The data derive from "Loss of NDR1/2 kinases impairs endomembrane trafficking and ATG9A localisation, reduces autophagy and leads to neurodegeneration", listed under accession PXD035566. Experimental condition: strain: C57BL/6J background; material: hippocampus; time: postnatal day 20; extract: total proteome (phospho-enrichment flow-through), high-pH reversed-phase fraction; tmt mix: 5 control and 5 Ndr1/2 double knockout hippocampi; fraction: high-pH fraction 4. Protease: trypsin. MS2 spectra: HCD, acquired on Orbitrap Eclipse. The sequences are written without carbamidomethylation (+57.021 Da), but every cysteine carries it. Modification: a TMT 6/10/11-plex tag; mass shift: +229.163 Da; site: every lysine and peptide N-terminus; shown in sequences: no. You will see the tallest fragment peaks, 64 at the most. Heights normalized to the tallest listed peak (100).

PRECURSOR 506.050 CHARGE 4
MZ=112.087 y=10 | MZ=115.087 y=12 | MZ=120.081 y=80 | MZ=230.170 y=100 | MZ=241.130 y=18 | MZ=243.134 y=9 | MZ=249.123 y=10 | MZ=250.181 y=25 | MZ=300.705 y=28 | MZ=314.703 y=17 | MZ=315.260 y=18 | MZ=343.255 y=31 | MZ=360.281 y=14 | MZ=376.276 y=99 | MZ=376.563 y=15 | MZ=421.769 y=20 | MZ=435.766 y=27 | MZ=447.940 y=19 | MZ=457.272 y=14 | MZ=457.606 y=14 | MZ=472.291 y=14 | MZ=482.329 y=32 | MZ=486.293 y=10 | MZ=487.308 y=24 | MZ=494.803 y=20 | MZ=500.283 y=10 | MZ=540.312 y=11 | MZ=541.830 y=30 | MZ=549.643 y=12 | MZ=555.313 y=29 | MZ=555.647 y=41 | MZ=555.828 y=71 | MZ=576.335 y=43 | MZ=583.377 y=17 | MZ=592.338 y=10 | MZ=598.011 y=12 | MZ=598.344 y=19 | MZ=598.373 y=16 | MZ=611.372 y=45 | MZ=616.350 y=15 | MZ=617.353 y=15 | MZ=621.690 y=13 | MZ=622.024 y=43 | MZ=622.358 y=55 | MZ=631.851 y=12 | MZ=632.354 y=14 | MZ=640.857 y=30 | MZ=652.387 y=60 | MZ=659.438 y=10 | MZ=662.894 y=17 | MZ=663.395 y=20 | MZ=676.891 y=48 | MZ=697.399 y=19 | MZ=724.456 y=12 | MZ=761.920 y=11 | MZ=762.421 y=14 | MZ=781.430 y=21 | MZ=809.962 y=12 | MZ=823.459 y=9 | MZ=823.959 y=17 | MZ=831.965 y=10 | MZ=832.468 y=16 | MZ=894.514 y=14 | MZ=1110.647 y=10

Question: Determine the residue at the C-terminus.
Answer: Lysine (K)

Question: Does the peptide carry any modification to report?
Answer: No, none.

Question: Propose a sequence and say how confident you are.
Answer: IRELETRLEFEK (0.99)

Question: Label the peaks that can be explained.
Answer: imm. R-NH3 (112.087), imm. F (120.081), intact tag (230.170), internal EL (243.134), b2++ (250.181), b3++ (314.703), a1 (315.260), b1 (343.255), y1 (376.276), b7+++ (376.563), b5++ (435.766), b9+++ (457.272), b9+++ M+1 (457.606), b2-NH3 (482.329), b6++ (486.293), y2-H2O (487.308), internal LETR (500.283), b7-NH3++ (555.828), y7++ (576.335), b3-NH3 (611.372), y8-H2O++ (631.851), y8-H2O++ M+1 (632.354), y8++ (640.857), y3 (652.387), b9-NH3++ (676.891), y9++ (697.399), b4-NH3 (724.456), y10++ (761.920), y10++ M+1 (762.421), y4 (781.430), b11++ (823.459), b11++ M+1 (823.959), y5 (894.514), b7-NH3 (1110.647)